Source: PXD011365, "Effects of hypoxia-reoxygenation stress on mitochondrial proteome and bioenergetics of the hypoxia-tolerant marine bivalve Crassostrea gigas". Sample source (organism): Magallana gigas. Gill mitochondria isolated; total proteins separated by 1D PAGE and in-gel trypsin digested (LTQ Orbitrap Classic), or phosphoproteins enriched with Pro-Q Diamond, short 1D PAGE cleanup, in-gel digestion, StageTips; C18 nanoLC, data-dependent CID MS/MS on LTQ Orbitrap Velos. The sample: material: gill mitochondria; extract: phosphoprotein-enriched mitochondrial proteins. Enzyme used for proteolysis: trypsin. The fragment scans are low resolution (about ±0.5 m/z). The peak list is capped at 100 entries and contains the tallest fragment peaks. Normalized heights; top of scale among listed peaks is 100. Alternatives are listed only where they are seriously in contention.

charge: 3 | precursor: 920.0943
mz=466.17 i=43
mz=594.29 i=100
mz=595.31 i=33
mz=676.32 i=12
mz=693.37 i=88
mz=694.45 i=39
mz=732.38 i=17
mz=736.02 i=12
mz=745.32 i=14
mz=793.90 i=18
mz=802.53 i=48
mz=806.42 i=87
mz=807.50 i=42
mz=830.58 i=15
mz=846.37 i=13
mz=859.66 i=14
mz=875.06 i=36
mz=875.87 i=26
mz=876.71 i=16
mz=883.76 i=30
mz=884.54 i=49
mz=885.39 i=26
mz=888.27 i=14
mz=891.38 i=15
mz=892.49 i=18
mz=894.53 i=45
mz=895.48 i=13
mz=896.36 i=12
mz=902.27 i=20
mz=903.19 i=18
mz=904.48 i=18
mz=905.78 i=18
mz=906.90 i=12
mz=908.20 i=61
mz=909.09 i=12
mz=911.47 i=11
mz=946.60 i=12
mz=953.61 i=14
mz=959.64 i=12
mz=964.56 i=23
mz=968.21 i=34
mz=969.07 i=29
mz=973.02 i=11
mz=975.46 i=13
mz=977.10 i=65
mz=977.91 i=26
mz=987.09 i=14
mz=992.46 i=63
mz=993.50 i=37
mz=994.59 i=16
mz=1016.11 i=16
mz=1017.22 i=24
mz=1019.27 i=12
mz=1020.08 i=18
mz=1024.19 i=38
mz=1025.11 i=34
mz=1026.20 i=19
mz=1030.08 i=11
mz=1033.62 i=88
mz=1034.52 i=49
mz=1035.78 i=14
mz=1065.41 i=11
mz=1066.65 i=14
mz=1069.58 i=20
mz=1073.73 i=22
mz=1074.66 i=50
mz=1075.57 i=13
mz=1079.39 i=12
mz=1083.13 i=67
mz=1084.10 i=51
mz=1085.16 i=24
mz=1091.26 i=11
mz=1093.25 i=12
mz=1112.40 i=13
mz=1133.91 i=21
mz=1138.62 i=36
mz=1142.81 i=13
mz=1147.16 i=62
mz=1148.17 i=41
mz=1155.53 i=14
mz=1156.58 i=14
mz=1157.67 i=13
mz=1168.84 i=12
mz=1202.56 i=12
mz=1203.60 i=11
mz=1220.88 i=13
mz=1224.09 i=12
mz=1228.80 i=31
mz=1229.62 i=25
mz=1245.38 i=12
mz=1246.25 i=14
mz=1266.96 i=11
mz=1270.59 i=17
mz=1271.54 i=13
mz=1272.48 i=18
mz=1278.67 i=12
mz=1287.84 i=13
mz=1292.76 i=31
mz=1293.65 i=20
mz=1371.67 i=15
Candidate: LAEMEQQKEDGQTDYWLVQYQR
Est. probability: 99%
Elemental formula: C120H180N32O41S
Theoretical neutral mass: 2757.2704 Da
Intensity explained: 41%
Order taken from the database: L1-A2, E3-E5, Q6-D10, G11-Q12
Explained peaks: {"594.29": "y4", "693.37": "y5", "1033.62": "b17++", "806.42": "y6", "1083.13": "b18++", "977.10": "b16++", "992.46": "y7", "1147.16": "b19++", "802.53": "b14++", "466.17": "y3", "807.50": "y6 M+1", "993.50": "y7 M+1", "595.31": "y4 M+1", "1228.80": "b20++", "1292.76": "b21++", "883.76": "b15++", "1270.59": "y9", "1371.67": "y10", "1155.53": "y8", "1271.54": "y9 M+1", "1287.84": "y20++", "975.46": "y7-NH3", "676.32": "y5-NH3", "1093.25": "y17++", "1202.56": "b10", "1203.60": "b10 M+1"}